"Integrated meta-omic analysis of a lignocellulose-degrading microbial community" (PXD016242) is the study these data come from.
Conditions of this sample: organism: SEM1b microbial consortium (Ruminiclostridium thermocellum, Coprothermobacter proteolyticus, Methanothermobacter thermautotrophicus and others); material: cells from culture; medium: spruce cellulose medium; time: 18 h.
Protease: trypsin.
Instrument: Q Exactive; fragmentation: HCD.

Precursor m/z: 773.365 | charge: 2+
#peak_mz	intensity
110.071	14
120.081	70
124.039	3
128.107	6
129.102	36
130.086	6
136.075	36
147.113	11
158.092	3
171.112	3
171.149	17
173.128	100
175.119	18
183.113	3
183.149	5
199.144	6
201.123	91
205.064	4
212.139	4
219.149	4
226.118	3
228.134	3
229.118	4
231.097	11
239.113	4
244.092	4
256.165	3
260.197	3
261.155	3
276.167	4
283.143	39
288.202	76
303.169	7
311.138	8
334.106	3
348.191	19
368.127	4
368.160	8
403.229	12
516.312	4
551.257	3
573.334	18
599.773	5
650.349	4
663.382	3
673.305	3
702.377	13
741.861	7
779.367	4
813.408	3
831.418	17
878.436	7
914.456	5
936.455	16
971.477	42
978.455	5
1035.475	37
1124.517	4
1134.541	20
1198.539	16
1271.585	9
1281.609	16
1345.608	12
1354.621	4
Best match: TVFYGM[Oxidation]EEGLDLR (99%)
Modifications: oxidation on M6
Molecular formula: C68H104N16O23S
Calculated mass: 1544.7181 Da
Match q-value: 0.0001
Protein: UDP-N-acetylmuramoyl-tripeptide--D-alanyl-D-alanine ligase (murF, A3DE30)
Residues: 239-251
Measured neutral mass: 1544.715 Da
Order not fixed by the main ion series: T1-V2
Labelled peaks: 175.12 y1+, 288.20 y2+, 403.23 y3+, 516.31 y4+, 573.33 y5+, 702.38 y6+, 831.42 y7+, 978.46 y8+, 1035.48 y9+, 1198.54 y10+, 599.77 y10++, 1345.61 y11+, 673.31 y11++, 201.12 b2+, 348.19 b3+, 158.09 y1-NH3+, 813.41 y7-H2O+, 914.46 y8-CH4SO+, 971.48 y9-CH4SO+, 1134.54 y10-CH4SO+, 1281.61 y11-CH4SO+, 183.11 b2-H2O+, 173.13 a2+, 171.11 int GL, 205.06 int GM[Oxidation], 229.12 int LD, 283.14 int FY-CO, 311.14 int FY, 334.11 int GM[Oxidation]E, 368.13 int YGM[Oxidation], 368.16 int FYG, 120.08 F immonium, 136.08 Y immonium